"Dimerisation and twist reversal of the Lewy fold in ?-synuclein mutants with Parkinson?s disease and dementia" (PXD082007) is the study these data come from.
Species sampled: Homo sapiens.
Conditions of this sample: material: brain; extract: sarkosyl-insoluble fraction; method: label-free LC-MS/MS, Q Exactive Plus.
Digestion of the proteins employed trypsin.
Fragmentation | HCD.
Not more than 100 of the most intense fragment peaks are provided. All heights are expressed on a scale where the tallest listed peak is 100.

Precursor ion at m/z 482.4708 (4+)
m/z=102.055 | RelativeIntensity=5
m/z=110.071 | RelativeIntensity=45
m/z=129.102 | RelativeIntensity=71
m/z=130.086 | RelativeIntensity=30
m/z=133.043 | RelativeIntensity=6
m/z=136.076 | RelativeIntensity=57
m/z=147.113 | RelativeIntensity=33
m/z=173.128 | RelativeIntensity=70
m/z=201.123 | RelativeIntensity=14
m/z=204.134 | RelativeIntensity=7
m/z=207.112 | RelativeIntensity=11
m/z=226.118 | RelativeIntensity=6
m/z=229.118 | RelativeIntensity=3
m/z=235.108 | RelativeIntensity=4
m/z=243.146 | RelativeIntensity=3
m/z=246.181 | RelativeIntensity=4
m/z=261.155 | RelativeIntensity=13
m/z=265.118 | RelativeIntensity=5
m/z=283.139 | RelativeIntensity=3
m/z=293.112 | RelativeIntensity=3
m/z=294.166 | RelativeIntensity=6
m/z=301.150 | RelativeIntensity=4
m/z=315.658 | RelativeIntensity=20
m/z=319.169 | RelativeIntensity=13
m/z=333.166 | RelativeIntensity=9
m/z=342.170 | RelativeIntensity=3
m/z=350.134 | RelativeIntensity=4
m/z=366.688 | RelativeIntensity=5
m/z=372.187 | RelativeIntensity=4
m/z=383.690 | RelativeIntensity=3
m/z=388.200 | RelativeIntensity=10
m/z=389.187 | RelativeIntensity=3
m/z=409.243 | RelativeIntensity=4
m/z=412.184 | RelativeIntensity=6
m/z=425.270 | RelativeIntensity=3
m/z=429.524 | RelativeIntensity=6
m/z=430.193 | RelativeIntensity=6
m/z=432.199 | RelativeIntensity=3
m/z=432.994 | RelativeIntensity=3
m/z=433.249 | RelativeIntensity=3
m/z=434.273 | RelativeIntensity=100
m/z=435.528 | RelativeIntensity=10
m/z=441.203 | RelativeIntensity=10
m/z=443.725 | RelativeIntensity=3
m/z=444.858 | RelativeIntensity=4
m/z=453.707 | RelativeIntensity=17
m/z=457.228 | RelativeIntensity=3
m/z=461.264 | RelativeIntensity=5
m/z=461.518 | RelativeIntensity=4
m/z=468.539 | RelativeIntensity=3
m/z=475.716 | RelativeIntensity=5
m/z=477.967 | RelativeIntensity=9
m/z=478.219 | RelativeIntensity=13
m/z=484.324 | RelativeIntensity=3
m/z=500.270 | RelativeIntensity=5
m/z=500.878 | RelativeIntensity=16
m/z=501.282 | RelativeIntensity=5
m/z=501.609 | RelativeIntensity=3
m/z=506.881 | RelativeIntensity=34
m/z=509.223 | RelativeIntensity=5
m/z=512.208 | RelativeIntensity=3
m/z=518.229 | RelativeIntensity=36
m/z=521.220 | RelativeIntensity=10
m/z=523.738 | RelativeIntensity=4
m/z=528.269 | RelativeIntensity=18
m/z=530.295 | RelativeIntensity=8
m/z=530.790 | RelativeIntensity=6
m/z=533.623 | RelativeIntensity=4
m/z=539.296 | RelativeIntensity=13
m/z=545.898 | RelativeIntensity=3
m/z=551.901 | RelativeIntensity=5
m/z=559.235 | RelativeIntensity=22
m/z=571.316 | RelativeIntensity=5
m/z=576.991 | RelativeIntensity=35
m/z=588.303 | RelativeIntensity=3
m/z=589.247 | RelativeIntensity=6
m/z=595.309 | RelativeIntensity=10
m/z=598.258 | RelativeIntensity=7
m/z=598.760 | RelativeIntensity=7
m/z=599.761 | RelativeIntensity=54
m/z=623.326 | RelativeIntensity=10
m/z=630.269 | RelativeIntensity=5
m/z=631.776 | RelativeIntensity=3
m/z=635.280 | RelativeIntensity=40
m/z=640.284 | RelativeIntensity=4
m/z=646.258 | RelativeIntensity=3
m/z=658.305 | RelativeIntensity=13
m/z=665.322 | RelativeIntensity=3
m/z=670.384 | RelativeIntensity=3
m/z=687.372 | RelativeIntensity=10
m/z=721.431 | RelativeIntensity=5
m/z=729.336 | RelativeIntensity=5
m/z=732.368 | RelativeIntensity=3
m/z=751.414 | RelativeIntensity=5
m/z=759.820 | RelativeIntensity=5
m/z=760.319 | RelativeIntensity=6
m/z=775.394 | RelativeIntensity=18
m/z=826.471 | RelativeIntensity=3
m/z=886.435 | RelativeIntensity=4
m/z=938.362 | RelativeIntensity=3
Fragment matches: 147.113 = y1 +K | 204.134 = y2 +G | 261.155 = y3 +G | 389.187 = y7++ | 453.707 = y8++ +E | 518.229 = y9++ +E | 599.761 = y10++ +Y | 635.280 = y11++ +A | 301.150 = b3 +GDK | 430.193 = b4 +E | 559.235 = b5 +E | 658.305 = b6 +V | 729.336 = b7 +A | 129.102 = y1-H2O | 130.086 = y1-NH3 | 243.146 = y3-H2O | 372.187 = y4-H2O | 509.223 = y9-H2O++ | 283.139 = b3-H2O | 412.184 = b4-H2O | 477.967 = precursor-H2O++++ | 102.055 = imm. E | 133.043 = imm. C(cam) | 136.076 = imm. Y | 478.219 = precursor-H2O++++ iso1
Peptide candidates:
1. GDKEEVAYEERAC(cam)EGGK, probability 90%
Modified residues: carbamidomethylation on C13; Molecular formula: C78H123N23O32S; Intensity explained: 40%; Protein: Heme-binding protein 1 (HEBP1, Q9NRV9); Precursor neutral mass: 1925.854 Da